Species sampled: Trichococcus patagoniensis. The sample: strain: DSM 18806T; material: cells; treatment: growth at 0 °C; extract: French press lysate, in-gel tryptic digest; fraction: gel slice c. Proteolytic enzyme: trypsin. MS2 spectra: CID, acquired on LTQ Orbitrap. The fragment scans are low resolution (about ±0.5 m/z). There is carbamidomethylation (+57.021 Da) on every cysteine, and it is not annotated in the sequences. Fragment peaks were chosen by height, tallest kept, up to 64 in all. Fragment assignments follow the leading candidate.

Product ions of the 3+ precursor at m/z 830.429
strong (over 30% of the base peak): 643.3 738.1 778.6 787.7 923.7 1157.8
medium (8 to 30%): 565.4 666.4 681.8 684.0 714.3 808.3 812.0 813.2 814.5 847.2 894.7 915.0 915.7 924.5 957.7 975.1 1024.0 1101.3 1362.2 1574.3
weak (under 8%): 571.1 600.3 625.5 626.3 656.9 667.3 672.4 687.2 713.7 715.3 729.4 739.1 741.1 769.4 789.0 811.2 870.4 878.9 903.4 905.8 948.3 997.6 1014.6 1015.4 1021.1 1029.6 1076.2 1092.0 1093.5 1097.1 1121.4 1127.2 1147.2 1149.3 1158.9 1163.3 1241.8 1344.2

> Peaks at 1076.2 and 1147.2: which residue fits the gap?
Gap 71.0: alanine (A), residue mass 71.0.

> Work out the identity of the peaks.
571.1 [b5] | 643.3 [y5] | 681.8 [b12++] | 684.0 [b6] | 714.3 [y6] | 715.3 [y6 isotope] | 738.1 [b13++] | 778.6 [b14-H2O++] | 787.7 [b14++] | 813.2 [y15-NH3++ or y15-H2O++] | 847.2 [b7] | 894.7 [y16-NH3++ or y16-H2O++] | 903.4 [y16++] | 915.0 [y8] | 923.7 [b17++] | 975.1 [b8] | 1024.0 [y18++] | 1076.2 [b9] | 1101.3 [b20++] | 1127.2 [y10] | 1147.2 [b10] | 1157.8 [b21++] | 1362.2 [b12] | 1574.3 [b14]

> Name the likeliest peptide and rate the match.
ELAEQLYQTASQLVSNAPEEIR, near certain, 99%

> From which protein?
DEAD-box ATP-dependent RNA helicase CshB (cshB, A0A2T5ILC8), residues 80 to 101.

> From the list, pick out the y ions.
y5, y6, y8, y10, y16 and y18.

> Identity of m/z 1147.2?
At m/z 1147.2: b10, corresponding to the first 10 residues (ELAEQLYQTA), charge 1+.